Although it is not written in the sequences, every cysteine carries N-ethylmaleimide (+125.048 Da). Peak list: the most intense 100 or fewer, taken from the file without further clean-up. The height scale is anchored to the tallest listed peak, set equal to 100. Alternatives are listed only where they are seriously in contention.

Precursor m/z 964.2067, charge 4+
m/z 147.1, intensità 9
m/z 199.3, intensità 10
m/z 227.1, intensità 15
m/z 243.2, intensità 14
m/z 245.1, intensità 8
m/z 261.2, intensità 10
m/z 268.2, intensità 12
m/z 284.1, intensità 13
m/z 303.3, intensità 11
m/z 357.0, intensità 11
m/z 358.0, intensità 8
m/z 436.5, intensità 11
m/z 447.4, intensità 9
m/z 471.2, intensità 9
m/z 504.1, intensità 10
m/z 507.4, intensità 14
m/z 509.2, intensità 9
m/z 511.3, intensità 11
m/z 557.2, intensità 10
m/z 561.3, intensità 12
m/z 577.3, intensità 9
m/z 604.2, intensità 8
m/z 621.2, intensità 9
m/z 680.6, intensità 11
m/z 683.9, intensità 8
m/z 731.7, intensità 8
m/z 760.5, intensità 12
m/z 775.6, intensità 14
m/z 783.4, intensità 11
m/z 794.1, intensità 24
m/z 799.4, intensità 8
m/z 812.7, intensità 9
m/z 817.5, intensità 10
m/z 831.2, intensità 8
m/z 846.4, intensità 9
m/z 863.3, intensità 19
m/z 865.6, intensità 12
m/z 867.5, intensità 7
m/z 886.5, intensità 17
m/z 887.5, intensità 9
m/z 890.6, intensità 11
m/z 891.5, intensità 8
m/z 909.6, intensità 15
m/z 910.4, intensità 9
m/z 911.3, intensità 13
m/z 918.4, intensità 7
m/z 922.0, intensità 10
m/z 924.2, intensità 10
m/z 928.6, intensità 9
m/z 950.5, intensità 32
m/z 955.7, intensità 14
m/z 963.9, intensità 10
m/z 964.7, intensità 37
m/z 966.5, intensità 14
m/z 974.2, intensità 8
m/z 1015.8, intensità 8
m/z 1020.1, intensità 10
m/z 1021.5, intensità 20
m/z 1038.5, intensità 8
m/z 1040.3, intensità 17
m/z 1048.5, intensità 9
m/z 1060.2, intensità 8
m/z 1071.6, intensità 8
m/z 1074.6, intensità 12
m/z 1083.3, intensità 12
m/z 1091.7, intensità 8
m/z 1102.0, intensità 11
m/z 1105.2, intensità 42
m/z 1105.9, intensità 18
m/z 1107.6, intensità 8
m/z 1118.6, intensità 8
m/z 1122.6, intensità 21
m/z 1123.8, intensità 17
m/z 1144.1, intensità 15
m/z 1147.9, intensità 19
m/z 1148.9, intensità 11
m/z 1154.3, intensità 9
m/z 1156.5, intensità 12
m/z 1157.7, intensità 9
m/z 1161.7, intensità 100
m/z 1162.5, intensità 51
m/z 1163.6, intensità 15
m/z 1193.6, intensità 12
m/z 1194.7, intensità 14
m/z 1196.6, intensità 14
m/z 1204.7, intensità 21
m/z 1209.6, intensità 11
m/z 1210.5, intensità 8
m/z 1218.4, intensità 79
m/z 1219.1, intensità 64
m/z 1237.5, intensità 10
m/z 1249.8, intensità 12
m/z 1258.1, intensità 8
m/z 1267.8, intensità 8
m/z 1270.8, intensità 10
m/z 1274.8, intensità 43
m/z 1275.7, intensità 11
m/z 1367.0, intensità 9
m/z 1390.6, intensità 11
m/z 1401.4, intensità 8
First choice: CQFGLAQECLHHAQDYGGLLLLATASGNANM(+15.99)VNK (confidence 0.99)
PTMs: oxidation on M31 | Monoisotopic mass: 3852.8022 Da | Share of listed intensity explained: 33% | Backbone bonds with an ion: 17 of 33 | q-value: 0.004 | Source protein: Coatomer subunit beta' (COPB2, P35606) | Location: 681-714 | Taxon: Homo sapiens | Precursor neutral mass: 3852.798 Da | Stretches of unproven order: C1-Q2, L5-D15, Y16-G18, G27-A29, M31-V32
Fragment assignments: y(1) (147.1); y(2)-H2O (243.2); y(2) (261.2); b(2) (357.0); b(3) (504.1); y(4) (507.4); b(4) (561.3); y(5) (621.2); y(8)-NH3 (846.4); y(8) (863.3); y(9) (950.5); b(15)^2 (966.5); y(10) (1021.5); b(18)^2 (1105.2); y(11) (1122.6); b(19)^2 (1161.7); y(12) (1193.6); b(20)^2 (1218.4); b(21)^2 (1274.8); b(23)^2 (1367.0)

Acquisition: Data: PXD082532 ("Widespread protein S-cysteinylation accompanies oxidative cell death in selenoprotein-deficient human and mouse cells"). The study's record names Homo sapiens and Mus musculus. Conditions of this sample: extract: in-gel tryptic digest. Protease used: trypsin. These are HCD spectra acquired on Orbitrap Fusion Lumos. Fragment masses are of low resolution, good to about 0.5 m/z.